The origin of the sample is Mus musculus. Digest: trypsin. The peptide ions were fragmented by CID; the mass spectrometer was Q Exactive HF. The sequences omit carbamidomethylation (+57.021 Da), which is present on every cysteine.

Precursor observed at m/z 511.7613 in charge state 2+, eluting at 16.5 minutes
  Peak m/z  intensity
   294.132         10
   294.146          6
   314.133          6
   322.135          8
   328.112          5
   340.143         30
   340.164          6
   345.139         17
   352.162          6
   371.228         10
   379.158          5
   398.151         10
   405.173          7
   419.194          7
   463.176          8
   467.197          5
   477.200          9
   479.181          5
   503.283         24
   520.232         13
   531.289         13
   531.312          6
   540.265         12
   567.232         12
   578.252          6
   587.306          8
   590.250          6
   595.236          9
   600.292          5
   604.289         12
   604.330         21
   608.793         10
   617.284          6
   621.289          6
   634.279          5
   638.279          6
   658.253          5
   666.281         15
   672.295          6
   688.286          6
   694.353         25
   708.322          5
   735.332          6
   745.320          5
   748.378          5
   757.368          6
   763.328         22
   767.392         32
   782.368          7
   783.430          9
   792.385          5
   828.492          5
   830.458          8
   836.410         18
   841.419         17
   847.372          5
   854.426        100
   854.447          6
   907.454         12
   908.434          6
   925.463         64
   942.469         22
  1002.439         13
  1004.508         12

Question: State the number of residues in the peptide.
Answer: Peptide length = 9 residues.

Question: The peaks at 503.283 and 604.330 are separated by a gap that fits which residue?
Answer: Taking the difference yields 101.047, in agreement with threonine (T), residue mass 101.048.

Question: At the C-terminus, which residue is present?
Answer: Lysine (K).

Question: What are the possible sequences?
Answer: PASYTNELK
Chance of being right: 99%

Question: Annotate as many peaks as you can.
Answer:
* 854.426 = y7
* 925.463 = y8
* 767.392 = y6
* 503.283 = y4
* 763.328 = b7
* 604.330 = y5
* 836.410 = y7-18
* 345.139 = internal-TNE
* 520.232 = b5
* 907.454 = y8-18
* 371.228 = y3-18
* 587.306 = y5-17
* 419.194 = b4
* 908.434 = y8-17
* 735.332 = a7
* 745.320 = b7-18
* 634.279 = b6
* 379.158 = internal-YTN

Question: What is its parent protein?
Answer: LIM domain and actin-binding protein 1 (Lima1, Q9ERG0), residues 284 to 292.

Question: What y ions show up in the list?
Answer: y4, y5, y6, y7 and y8.